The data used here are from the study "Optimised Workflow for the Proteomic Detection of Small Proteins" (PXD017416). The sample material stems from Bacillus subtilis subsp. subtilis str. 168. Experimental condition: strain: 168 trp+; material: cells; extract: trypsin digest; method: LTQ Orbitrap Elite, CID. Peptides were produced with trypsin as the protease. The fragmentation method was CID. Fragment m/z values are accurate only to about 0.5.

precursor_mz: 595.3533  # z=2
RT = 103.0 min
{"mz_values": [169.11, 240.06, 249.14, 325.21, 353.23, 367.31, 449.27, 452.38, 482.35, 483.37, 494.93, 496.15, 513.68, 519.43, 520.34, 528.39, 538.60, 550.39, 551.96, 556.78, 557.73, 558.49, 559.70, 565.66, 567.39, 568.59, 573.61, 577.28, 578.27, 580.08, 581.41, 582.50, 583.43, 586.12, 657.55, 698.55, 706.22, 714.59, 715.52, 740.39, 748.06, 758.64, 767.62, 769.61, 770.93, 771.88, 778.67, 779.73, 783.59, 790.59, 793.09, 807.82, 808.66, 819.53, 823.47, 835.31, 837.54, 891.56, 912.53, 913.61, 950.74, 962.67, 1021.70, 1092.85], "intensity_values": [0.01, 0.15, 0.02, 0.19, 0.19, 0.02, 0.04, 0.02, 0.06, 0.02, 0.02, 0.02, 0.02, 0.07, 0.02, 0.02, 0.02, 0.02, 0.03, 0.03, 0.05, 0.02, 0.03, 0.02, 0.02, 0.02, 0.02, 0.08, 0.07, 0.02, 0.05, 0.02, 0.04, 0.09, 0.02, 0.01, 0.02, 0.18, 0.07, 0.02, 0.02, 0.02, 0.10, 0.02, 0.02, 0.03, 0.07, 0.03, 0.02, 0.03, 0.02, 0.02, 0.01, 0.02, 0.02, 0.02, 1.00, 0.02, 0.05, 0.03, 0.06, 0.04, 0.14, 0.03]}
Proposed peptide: PAAIPLYFVAK, probability 98%
Molecular formula: C60H92N12O13
Monoisotopic mass: 1188.6907 Da
Precursor error: +1.1 ppm
Intensity explained: 50%
Backbone bonds with an ion: 4 of 10
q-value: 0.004
Taxon: Bacillus subtilis
Termini: one end was not made by the enzyme
Matched peaks: 240.06: b3; 325.21: a4; 353.23: b4; 586.12: prec-H2O++; 837.54: y7; 950.74: y8; 1021.70: y9; 1092.85: y10